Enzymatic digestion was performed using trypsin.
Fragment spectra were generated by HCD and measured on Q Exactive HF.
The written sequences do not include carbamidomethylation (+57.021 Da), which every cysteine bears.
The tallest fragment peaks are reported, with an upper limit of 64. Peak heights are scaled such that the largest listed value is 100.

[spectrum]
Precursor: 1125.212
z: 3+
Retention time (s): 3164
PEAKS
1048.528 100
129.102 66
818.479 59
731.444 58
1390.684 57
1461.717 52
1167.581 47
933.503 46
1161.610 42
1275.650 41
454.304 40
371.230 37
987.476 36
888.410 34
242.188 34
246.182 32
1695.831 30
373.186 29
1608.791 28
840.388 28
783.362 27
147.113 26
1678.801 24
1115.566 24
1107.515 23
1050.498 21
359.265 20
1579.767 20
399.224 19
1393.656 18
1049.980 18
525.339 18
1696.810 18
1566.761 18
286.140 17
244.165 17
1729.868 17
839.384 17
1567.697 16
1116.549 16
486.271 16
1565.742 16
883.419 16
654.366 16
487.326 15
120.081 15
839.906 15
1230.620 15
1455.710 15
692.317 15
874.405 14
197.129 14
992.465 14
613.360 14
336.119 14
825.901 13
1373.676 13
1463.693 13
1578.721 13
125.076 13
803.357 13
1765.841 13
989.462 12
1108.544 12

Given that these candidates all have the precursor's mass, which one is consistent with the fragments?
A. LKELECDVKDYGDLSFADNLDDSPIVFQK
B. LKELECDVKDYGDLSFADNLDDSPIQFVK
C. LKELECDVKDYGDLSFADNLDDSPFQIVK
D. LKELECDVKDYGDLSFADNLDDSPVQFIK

Result: C, LKELECDVKDYGDLSFADNLDDSPFQIVK. Totals of matched b and y ions: 27 for A, 29 for B, 31 for C and 27 for D.

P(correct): 99%
Interpreted peaks: 147.11 (y1), 246.18 (y2), 359.27 (y3), 487.33 (y4), 244.17 (y4²⁺), 731.44 (y6), 818.48 (y7), 933.50 (y8), 1048.53 (y9), 1161.61 (y10), 1275.65 (y11), 1390.68 (y12), 1461.72 (y13), 1608.79 (y14), 1695.83 (y15), 242.19 (b2), 371.23 (b3), 613.36 (b5), 888.41 (b7), 987.48 (b8), 1115.57 (b9), 1230.62 (b10), 1393.66 (b11), 1565.74 (b13), 783.36 (b13²⁺), 1678.80 (b14), 839.91 (b14²⁺), 1765.84 (b15), 883.42 (b15²⁺), 992.47 (b17²⁺), 1049.98 (b18²⁺), 129.10 (y1-H2O), 1373.68 (y12-NH3), 874.41 (b15-H2O²⁺), 286.14 (internal GDL), 336.12 (internal DYG), 373.19 (internal PFQ), 486.27 (internal PFQI), 120.08 (Imm-F)